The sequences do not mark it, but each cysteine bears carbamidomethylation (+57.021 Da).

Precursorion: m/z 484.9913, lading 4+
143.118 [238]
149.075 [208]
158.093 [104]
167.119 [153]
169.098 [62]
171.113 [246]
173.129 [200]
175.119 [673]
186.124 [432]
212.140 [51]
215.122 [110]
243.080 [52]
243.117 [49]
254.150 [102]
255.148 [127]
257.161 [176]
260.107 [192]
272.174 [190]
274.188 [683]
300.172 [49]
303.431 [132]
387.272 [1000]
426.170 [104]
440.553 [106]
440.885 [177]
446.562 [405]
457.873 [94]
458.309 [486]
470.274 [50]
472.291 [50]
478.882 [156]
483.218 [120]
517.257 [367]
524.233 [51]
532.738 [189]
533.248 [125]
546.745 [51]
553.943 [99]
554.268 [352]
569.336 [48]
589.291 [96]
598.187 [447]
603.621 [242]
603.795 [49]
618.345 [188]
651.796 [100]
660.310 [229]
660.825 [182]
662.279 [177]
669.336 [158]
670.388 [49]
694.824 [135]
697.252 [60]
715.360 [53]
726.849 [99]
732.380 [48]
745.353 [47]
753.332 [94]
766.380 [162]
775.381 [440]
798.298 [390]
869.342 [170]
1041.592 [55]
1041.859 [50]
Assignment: KMQPDQQVVINCAIVR and a calcium ion in place of two protons (+37.947 Da), position not fixed by the fragments (90%)
Protein match: Vasodilator-stimulated phosphoprotein (VASP, P50552)
Taxon: Homo sapiens
Neutral mass: 1935.936 Da
Peak assignments: 158.093 = y1-NH3; 175.119 = y1; 243.117 = b2-NH3; 257.161 = y2-NH3; 274.188 = y2; 387.272 = y3; 458.309 = y4; 546.745 = b9++; 618.345 = y5; 651.796 = b11-NH3++; 660.310 = b11++; 715.360 = y6-NH3; 726.849 = y12++; 732.380 = y6; 766.380 = y13-H2O++; 775.381 = y13++

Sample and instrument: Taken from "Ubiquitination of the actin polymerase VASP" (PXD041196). The sample comes from Homo sapiens. Sample conditions: strain: HEK293; material: immunoprecipitated Myc-VASP gel band; genotype: overexpression of Myc-tagged human VASP; treatment: MG-132; dose: 10 µM; time: 1 h; extract: Myc immunoprecipitation. Protein cleavage by trypsin. Acquisition: HCD on Q Exactive HF.